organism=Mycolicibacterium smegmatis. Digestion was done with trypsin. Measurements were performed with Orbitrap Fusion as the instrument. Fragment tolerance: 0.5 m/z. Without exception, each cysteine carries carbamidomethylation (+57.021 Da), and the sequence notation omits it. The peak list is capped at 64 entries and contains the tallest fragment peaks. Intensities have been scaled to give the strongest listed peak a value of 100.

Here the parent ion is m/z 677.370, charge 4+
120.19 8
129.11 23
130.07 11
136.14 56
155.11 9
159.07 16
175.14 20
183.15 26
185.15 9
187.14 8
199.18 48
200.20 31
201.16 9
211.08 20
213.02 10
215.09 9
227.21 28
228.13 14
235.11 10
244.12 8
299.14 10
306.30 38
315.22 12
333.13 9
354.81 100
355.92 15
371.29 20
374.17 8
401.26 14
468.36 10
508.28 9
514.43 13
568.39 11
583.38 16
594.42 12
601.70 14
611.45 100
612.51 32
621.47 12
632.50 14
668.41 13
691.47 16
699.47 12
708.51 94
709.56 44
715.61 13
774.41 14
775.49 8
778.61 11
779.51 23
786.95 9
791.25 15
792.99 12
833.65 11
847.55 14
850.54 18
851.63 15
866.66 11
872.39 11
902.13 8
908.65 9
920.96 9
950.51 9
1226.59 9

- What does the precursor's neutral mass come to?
  First m/z − 1.00728, then × 4: 2705.451 Da.

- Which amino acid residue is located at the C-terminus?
  It is arginine (R).

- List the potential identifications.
  LIADKM(+15.99)FDEFKEPLYAAPPLLLR
Confidence: 99%

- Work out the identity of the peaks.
  120.19  immonium F
136.14  immonium Y
175.14  y1
199.18  a2
227.21  b2
306.30  y5^2
354.81  y6^2
401.26  y3
514.43  y4
594.42  y5-NH3
611.45  y5
691.47  y6-NH3
708.51  y6
709.56  y6 M+1
779.51  y7
791.25  b13^2
847.55  b14^2
850.54  y8
950.51  b8
1226.59  b10

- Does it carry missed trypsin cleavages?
  missed=2; after K5 and K11.